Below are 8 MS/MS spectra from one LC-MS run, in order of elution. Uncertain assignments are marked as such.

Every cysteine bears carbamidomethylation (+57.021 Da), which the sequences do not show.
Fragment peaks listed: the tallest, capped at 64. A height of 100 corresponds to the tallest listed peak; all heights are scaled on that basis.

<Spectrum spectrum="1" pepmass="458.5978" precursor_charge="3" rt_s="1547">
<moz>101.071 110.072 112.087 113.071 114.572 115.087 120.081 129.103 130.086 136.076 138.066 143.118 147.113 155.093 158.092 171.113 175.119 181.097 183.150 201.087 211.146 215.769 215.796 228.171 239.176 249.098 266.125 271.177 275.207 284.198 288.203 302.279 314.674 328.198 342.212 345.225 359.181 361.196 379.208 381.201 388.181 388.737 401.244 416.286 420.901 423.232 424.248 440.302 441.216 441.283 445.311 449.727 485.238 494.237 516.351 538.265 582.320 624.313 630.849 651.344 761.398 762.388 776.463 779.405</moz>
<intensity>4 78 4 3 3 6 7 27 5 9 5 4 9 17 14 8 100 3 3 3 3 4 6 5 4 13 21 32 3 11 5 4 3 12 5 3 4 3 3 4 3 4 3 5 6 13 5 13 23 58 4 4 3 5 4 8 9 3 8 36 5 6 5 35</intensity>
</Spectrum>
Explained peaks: 147.113 [y1], 275.207 [y2], 445.311 [y4], 516.351 [y5], 776.463 [y7], 388.737 [y7^2+], 582.320 [y11^2+], 630.849 [y12^2+], 420.901 [y12^3+], 211.146 [b2], 129.103 [y1-H2O], 130.086 [y1-NH3], 183.150 [a2], 136.076 [imm Y]
Putative peptide: IPSGKDPYAAVKK (90%)
Molecular formula: C63H104N16O18; Mass error: +0.1 ppm; Bond coverage: 7 of 12
Probably mixed in: HQLDTFR/2 at m/z 458.74, with 175.119 [y1], 266.125 [b2], 379.208 [b3], 423.232 [y3], 494.237 [b4], 651.344 [y5], 779.405 [y6]

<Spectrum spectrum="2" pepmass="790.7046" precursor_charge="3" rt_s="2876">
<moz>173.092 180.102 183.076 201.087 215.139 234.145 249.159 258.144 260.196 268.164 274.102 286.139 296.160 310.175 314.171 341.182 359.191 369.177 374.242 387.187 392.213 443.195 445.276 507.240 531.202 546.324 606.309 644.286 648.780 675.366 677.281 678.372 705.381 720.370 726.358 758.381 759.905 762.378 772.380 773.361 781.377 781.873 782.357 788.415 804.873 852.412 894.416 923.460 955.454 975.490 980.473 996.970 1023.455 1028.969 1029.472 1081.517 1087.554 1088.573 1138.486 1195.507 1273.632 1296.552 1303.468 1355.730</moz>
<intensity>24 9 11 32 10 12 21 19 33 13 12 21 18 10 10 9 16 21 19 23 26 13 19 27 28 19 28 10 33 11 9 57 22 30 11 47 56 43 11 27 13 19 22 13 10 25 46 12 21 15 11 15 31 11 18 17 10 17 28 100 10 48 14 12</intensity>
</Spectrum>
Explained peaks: -
Putative peptide: unknown

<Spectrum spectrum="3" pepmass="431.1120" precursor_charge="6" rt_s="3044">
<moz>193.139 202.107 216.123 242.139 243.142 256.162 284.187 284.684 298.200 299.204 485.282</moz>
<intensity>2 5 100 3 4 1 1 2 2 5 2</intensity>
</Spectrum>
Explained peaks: -
Putative peptide: unknown

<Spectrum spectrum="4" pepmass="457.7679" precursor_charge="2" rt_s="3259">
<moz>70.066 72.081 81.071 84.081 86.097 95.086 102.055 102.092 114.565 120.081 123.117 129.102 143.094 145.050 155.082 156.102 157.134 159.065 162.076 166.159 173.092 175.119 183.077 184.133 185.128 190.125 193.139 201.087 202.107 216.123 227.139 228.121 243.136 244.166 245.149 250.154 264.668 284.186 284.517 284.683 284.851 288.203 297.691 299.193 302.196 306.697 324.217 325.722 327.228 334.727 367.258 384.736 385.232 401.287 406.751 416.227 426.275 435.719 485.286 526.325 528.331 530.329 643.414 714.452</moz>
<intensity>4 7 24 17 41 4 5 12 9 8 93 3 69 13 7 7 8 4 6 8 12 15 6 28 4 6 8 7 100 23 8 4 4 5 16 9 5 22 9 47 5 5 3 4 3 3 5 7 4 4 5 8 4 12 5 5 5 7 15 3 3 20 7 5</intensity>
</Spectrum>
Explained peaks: 175.119 [y1], 288.203 [y2], 401.287 [y3], 530.329 [y4], 643.414 [y5], 714.452 [y6], 201.087 [b2], 384.736 [y7-NH3^2+], 183.077 [b2-H2O], 102.055 [a1], 173.092 [a2], 86.097 [imm L/I]
Putative peptide: EAALELIR (90%)
Molecular formula: C40H71N11O13; Mass error: -2.2 ppm; Bond coverage: 6 of 7

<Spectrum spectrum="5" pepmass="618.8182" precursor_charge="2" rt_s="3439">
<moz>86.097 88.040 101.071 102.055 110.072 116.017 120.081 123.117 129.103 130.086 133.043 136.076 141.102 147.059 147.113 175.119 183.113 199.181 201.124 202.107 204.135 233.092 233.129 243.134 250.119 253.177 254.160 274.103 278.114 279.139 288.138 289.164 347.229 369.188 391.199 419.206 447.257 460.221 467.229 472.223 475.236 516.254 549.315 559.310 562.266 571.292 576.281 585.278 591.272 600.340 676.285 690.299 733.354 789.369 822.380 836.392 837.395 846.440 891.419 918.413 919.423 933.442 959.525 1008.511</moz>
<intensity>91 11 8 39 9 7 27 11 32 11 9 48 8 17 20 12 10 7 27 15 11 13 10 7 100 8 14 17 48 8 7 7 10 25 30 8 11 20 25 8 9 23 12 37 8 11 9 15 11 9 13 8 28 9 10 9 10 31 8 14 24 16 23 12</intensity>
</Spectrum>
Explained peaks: -
Putative peptide: not identified

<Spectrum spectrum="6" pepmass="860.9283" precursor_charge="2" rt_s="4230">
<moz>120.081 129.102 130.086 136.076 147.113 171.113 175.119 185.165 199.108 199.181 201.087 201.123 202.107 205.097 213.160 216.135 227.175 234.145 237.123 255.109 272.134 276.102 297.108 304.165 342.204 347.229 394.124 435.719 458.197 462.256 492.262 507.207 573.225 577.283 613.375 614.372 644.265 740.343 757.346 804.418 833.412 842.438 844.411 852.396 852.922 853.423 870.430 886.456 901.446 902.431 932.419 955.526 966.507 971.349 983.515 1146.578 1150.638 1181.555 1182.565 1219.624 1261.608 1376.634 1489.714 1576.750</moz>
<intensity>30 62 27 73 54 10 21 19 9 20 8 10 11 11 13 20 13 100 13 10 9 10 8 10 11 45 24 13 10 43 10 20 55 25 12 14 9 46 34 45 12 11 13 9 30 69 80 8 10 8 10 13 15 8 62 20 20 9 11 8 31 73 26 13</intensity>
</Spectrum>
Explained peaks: -
Putative peptide: unassigned

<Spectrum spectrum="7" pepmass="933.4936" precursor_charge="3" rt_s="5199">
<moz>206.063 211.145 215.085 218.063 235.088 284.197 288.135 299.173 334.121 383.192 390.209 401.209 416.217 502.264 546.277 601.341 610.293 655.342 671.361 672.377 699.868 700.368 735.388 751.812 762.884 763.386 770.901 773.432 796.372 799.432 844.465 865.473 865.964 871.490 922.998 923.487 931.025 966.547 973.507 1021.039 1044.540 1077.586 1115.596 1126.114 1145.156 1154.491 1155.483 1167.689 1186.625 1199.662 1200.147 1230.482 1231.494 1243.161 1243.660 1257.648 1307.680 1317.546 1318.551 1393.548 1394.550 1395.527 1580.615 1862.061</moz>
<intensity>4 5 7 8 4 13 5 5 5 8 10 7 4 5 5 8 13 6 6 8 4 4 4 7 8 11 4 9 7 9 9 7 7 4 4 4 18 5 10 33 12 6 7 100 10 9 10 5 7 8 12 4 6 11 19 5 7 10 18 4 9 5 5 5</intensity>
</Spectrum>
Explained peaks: 865.473 [y15^2+], 922.998 [y16^2+], 1021.039 [y18^2+], 1077.586 [y19^2+], 1126.114 [y20^2+], 1199.662 [y21^2+], 1243.161 [y22^2+], 1307.680 [y23^2+], 401.209 [b4], 383.192 [b4-H2O], 923.487 [b17-H2O^2+], 299.173 [QLG internal], 672.377 [PGIYQL internal], 1243.660 [y22^2+ isotope]
Putative peptide: ALESFPLPVDEERLPGIYQLGPTTR (90%)
Molecular formula: C127H200N32O39; Mass error: -2.2 ppm; Bond coverage: 8 of 24

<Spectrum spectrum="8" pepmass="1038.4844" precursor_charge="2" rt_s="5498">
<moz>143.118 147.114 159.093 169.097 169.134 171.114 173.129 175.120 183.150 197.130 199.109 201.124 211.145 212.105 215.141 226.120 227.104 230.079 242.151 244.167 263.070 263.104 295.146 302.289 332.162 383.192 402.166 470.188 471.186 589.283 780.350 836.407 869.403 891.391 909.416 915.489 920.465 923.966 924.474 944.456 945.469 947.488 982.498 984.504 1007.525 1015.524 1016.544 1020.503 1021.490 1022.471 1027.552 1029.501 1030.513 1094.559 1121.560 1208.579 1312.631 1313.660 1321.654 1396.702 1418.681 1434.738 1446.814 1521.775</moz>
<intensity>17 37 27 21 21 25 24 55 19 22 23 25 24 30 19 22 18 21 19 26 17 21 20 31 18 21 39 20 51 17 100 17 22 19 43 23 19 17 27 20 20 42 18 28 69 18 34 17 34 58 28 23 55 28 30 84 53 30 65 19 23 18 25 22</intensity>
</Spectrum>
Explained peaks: -
Putative peptide: no peptide assigned

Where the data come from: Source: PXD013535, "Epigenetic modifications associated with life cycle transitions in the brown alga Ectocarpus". Sample from Ectocarpus siliculosus. Conditions of this sample: strain: Ec32; material: histones from isolated nuclei; extract: acid-extracted histones, SDS-PAGE gel band, protease digest. The digestion used trypsin. Instrument = Q Exactive HF-X; fragmentation = HCD.